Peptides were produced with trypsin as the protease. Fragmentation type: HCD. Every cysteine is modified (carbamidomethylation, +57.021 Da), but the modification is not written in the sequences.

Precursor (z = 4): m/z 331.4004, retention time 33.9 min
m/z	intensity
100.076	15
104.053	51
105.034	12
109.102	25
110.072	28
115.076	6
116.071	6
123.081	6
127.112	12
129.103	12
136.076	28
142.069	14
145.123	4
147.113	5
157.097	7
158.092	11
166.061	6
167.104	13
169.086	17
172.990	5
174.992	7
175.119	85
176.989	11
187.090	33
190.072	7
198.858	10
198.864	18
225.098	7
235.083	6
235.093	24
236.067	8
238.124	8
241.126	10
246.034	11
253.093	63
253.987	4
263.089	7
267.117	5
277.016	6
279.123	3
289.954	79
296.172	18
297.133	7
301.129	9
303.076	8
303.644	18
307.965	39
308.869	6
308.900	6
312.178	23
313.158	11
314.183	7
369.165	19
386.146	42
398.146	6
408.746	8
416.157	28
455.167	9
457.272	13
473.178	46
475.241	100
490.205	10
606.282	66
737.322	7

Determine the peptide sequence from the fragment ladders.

Precursor m/z = 331.4004, charge = 4+, neutral mass = 1321.572 Da.

Take water plus a proton (19.018) as the start and read the y series from the C-terminus:
y1 175.119: +156.101 = R
y2 312.178: +137.059 = H
y3 475.241: +163.063 = Y
y4 606.282: +131.041 = M
y5 737.322: +131.040 = M
Intact peptide (MH+) less the final y ion: 585.26 = a gap, left open

Reading the b ions from the N-terminus, with a proton (1.007) as the start:
b2 253.093: +252.086 = a gap consistent with D + H
b3 416.157: +163.064 = Y
b4 473.178: +57.021 = G

From b 473.178, y 737.322 and the neutral mass: 113.09 = L/I

Combined: {252.086}YGLMMYHR. These steps give only the mass of each gap. L = Leu or Ile.

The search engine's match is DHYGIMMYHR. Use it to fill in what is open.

252.086 Da is DH, whose residues add up to 252.086.
Calculated mass 1321.570 Da; observed 1321.572 Da.

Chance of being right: 99%
What each peak is:
104.053  imm M
110.072  imm H
136.076  imm Y
158.092  y(1)-17
175.119  y(1)
225.098  a(2)
235.083  b(2)-18
235.093  int(MM-28)
238.124  y(3)(2+)
253.093  b(2)
263.089  int(MM)
301.129  int(HY)
303.644  y(4)(2+)
312.178  y(2)
369.165  y(5)(2+)
398.146  b(3)-18
416.157  b(3)
455.167  b(4)-18
473.178  b(4)
475.241  y(3)
606.282  y(4)
737.322  y(5)